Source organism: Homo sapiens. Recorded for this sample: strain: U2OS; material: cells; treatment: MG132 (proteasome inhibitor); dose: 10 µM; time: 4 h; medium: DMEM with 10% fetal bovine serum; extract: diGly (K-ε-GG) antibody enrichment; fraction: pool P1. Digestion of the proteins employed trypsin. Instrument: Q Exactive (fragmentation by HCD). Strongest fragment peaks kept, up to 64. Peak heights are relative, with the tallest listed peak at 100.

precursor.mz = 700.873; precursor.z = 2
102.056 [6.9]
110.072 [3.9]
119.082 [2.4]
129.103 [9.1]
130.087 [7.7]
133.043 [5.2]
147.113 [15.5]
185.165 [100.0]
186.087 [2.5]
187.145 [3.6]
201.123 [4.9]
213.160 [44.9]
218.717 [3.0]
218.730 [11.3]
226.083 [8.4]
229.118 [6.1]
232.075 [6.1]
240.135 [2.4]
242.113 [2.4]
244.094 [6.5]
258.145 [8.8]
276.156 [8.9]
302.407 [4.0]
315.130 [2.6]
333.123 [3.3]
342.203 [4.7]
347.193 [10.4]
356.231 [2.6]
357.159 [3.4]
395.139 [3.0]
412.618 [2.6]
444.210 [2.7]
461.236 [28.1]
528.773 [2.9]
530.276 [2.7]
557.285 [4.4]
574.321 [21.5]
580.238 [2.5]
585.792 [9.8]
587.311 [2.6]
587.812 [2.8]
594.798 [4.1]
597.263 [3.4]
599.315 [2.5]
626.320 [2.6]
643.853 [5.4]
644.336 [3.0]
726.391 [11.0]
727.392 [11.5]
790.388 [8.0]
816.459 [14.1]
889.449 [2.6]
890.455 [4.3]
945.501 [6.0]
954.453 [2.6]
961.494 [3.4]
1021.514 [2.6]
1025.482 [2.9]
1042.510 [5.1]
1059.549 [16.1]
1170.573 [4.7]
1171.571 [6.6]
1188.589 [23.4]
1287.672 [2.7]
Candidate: IVENEK[+114.0429]INAEK
Match confidence: 0.99
PTMs: a diglycine remnant of ubiquitin on K6; Elemental formula: C59H101N17O22; Precursor neutral mass: 1399.731 Da; Order taken from the database: none
Explained peaks: 102.056 is imm. E, 129.103 is y1-18, 130.087 is y1-17, 147.113 is y1, 185.165 is a2, 186.087 is internal NA, 201.123 is internal VE-28, 213.160 is b2, 226.083 is internal EN-18, 229.118 is internal VE, 244.094 is internal EN, 258.145 is y2-18, 276.156 is y2, 315.130 is internal NAE, 342.203 is b3, 347.193 is y3, 356.231 is internal K[+114.0429]I, 444.210 is y4-17, 461.236 is y4, 530.276 is y8^2, 574.321 is y5, 585.792 is y9-18^2, 594.798 is y9^2, 599.315 is internal NEK[+114.0429]I, 644.336 is y10^2, 816.459 is y6, 945.501 is y7, 1042.510 is y8-17, 1059.549 is y8, 1170.573 is y9-18, 1171.571 is y9-17, 1188.589 is y9